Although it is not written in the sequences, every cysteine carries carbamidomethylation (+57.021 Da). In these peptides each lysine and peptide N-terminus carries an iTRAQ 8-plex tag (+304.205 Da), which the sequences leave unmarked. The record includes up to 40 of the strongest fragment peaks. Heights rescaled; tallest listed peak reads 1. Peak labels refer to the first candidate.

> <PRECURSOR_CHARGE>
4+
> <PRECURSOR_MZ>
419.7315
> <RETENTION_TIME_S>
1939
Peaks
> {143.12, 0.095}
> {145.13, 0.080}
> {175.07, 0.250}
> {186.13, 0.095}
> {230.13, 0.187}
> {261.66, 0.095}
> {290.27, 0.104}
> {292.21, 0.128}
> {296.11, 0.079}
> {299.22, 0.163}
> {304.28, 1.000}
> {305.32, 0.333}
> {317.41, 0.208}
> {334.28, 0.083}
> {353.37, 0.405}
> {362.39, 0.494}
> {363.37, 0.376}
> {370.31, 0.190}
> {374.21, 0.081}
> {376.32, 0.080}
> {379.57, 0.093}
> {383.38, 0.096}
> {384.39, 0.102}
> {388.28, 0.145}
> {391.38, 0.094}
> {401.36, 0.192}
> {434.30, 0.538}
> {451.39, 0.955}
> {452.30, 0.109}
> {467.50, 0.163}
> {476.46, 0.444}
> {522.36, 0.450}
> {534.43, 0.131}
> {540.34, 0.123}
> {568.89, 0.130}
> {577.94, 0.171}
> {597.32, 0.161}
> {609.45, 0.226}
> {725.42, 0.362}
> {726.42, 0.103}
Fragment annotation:
y3-H2O++: 296.11
b1+: 434.30
y1+: 451.39
y1+ isotope: 452.30
y6++: 476.46
y2+: 522.36
b6++: 534.43
y7++: 540.34
b7-H2O++: 568.89
b7++: 577.94
b2+: 597.32
y3+: 609.45
b3+: 725.42
b3+ isotope: 726.42
Putative peptide: EYQLNDSAK [0.99]
Molecular formula: C59[13C]14H118N18[15N]2O24
Calculated mass: 1674.9038 Da
Precursor error: -4.1 ppm
Bonds covered: 6 of 8
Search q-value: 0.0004
Protein: Guanine nucleotide-binding protein G(o) subunit alpha (Gnao1, P59215)
Position in protein: 146-154
Precursor neutral mass: 1674.897 Da

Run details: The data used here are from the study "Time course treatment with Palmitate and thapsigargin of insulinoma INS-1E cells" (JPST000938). Sample: Rattus rattus. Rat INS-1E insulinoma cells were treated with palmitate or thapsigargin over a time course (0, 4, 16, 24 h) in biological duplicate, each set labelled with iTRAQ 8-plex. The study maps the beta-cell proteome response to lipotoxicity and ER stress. Recorded for this sample: material: INS-1E insulinoma cells; strain: INS-1E. Proteins were proteolysed with trypsin. MS/MS on LTQ Orbitrap Velos, fragmentation by CID. Fragment m/z values are accurate only to about 0.5.